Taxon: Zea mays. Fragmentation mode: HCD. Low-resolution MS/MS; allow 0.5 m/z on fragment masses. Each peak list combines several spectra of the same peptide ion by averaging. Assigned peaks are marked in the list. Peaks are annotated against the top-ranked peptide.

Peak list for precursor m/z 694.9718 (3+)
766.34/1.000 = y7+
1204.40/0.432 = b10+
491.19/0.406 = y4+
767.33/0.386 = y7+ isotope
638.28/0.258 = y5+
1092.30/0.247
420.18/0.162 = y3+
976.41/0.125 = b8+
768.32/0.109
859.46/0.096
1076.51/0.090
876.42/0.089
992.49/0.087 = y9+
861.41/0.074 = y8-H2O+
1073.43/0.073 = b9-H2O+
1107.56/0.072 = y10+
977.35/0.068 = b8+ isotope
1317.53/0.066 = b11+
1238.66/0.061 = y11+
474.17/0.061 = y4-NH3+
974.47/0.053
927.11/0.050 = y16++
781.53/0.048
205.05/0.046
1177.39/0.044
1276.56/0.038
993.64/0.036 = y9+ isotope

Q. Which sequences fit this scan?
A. DDDTNFHMDLIAGFANMR
Match confidence: near certain
Competing matches: none

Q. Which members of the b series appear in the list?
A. b8, b10 and b11.